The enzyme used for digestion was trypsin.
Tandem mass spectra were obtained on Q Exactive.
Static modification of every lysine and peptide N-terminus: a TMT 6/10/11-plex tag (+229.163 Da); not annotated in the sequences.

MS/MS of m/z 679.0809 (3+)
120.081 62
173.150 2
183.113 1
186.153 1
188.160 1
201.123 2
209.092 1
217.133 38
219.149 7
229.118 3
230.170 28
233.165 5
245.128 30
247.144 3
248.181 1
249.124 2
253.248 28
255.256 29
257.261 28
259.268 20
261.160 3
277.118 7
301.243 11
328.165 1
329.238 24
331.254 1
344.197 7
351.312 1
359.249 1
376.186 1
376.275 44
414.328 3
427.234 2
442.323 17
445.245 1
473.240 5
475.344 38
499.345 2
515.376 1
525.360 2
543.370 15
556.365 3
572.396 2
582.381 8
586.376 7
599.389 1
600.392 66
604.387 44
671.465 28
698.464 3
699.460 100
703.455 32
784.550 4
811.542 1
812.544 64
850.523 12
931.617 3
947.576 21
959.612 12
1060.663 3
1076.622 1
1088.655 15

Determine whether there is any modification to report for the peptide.
No, none to report.

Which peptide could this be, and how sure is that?
VLTGVLFEPFVEVK, confident

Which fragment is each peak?
376.275 = y1+, 475.344 = y2+, 604.387 = y3+, 703.455 = y4+, 850.523 = y5+, 947.576 = y6+, 1076.622 = y7+, 329.238 = b1+, 442.323 = b2+, 543.370 = b3+, 600.392 = b4+, 699.460 = b5+, 812.544 = b6+, 959.612 = b7+, 1088.655 = b8+, 359.249 = y1-NH3+, 586.376 = y3-H2O+, 525.360 = b3-H2O+, 582.381 = b4-H2O+, 301.243 = a1+, 414.328 = a2+, 515.376 = a3+, 572.396 = a4+, 671.465 = a5+, 784.550 = a6+, 931.617 = a7+, 1060.663 = a8+, 201.123 = int(VE-CO), 217.133 = int(PF-CO), 219.149 = int(FV-CO), 229.118 = int(VE), 233.165 = int(LF-CO), 245.128 = int(PF), 247.144 = int(FV), 249.124 = int(FE-CO), 261.160 = int(LF), 277.118 = int(FE), 344.197 = int(PFV), 376.186 = int(FVE), 473.240 = int(EPFV), 120.081 = Imm-F, 230.170 = intact tag